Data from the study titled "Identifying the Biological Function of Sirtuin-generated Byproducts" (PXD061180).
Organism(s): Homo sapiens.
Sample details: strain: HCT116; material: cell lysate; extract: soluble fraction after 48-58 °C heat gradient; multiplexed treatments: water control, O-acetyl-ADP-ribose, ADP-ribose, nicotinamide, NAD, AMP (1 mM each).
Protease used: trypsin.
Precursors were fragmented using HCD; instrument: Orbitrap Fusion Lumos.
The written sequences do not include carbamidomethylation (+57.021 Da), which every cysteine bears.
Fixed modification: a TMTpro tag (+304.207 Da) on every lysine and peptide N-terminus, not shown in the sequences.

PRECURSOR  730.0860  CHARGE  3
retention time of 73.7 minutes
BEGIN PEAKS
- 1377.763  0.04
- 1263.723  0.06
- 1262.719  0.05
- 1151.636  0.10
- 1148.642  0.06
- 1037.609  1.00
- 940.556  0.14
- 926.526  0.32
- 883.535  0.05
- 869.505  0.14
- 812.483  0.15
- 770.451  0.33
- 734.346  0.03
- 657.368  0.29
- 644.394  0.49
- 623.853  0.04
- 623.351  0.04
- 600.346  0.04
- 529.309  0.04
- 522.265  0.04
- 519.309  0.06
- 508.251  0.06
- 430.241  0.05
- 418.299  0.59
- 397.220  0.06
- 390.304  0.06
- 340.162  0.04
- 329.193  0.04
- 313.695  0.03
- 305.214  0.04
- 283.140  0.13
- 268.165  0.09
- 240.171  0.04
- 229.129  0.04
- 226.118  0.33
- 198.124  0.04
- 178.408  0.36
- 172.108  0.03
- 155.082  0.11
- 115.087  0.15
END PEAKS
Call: LPEPAGGPQPGILGAVTGPR [0.99]
Modified residues: only the fixed ones
Molecular formula: C92[13C]7H163N25[15N]2O28
Precursor error: +1.2 ppm
Matched intensity: 86%
Backbone bonds with an ion: 14 of 19
From protein: Forkhead box protein O4 (FOXO4, P98177)
Protein positions: 73-92
Species: Homo sapiens
Measured neutral mass: 2187.236 Da
Order not fixed by the main ion series: P2-E3, P4-A5, P8-Q9, G18-R20
Peaks accounted for: {"329.193": "y3", "430.241": "y4", "529.309": "y5", "600.346": "y6", "657.368": "y7", "770.451": "y8", "883.535": "y9", "940.556": "y10", "1037.609": "y11", "519.309": "y11^2+", "1262.719": "y13", "418.299": "b1", "644.394": "b3", "812.483": "b5", "869.505": "b6", "926.526": "b7", "1151.636": "b9", "1148.642": "y12-NH3", "623.351": "y13-NH3^2+", "390.304": "a1", "155.082": "GP internal", "198.124": "PQ-CO internal", "226.118": "PQ internal", "268.165": "PGI internal", "283.140": "GPQ internal", "340.162": "GGPQ internal", "508.251": "PAGGPQ internal", "305.214": "intact tag", "623.853": "y13-NH3^2+ iso1", "1263.723": "y13 iso1"}